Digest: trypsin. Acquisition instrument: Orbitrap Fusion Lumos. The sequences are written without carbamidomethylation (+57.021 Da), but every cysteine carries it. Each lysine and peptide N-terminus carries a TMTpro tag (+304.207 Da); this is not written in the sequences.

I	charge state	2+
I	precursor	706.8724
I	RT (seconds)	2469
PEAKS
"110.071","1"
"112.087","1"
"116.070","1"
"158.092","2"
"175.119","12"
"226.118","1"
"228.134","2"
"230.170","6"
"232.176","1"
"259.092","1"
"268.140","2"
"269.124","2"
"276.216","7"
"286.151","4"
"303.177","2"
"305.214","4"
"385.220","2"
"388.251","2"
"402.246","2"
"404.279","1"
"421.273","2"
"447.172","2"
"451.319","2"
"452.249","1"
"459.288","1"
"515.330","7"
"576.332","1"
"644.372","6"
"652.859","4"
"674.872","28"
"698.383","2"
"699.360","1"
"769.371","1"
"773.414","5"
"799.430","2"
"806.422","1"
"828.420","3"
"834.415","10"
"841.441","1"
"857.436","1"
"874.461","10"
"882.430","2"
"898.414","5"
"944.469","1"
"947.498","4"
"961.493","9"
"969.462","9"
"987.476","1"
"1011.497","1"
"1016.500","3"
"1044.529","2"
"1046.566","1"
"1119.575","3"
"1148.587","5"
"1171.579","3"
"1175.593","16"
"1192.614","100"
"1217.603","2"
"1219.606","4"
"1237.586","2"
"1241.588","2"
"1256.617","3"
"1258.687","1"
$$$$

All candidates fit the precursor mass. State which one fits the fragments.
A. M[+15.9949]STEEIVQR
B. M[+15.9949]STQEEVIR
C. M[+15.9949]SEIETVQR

Result: A, M[+15.9949]STEEIVQR.

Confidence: near certain
Peak labels:
- imm R-NH3, 112.087
- y1-NH3, 158.092
- y1, 175.119
- y2-NH3, 286.151
- y2, 303.177
- tag ion, 305.214
- y3-NH3, 385.220
- y3, 402.246
- int(STEE), 447.172
- b1, 452.249
- y4, 515.330
- b3-CH4SO, 576.332
- y5, 644.372
- precursor-CH4SO++, 674.872
- b4, 769.371
- y6, 773.414
- b5-CH4SO, 834.415
- y7-NH3, 857.436
- y7, 874.461
- b5, 898.414
- y8-NH3, 944.469
- b6-CH4SO, 947.498
- y8, 961.493
- b6, 1011.497
- b7-CH4SO, 1046.566